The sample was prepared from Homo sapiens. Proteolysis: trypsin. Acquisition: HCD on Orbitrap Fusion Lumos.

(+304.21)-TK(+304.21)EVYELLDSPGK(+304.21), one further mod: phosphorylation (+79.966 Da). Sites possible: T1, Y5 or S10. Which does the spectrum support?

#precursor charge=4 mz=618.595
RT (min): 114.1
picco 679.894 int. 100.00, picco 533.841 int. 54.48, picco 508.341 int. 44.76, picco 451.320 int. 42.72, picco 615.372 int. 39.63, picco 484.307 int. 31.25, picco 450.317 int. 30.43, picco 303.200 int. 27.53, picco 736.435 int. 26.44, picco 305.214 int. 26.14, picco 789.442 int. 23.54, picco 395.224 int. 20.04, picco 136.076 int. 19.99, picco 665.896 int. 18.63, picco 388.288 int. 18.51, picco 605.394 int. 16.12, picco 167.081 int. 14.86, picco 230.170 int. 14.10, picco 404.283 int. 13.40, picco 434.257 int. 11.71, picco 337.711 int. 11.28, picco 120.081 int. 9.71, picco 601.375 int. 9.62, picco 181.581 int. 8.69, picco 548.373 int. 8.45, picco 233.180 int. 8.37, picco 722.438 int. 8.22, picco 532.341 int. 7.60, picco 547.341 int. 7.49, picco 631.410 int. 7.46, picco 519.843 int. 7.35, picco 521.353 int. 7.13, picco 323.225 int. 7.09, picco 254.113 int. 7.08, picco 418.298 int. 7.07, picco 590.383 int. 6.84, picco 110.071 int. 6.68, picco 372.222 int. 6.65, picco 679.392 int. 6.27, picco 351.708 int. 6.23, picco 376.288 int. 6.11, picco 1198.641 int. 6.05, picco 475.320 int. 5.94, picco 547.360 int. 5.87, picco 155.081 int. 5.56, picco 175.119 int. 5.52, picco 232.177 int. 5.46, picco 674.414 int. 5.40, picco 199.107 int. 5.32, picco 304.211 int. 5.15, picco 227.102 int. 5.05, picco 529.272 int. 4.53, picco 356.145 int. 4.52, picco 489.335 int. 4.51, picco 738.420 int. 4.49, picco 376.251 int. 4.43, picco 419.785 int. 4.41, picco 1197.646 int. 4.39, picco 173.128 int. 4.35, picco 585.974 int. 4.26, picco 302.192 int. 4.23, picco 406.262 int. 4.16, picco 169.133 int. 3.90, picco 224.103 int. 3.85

Take b5^2 at 615.372, b6^2 at 679.894 and b7^2 at 736.435: this evidence fits S10 and not Y5. Take b4^2 at 533.841, b5^2 at 615.372 and b6^2 at 679.894: this evidence fits S10 and not T1. The modification resides on S10; written in full, (+304.21)-TK(+304.21)EVYELLDS(+79.97)PGK(+304.21).

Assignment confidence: almost certain
Peaks accounted for:
ion	m/z
y1	451.32
y2	508.34
y3	605.39
y3^2	303.20
b1	406.26
b2^2	419.79
b3^2	484.31
b4^2	533.84
b5^2	615.37
b6^2	679.89
b7^2	736.44
y4-H3PO4	674.41
y4-H3PO4^2	337.71
y5-H3PO4	789.44
y5-H3PO4^2	395.22
internal PG	155.08
immonium Y	136.08
whole tag	305.21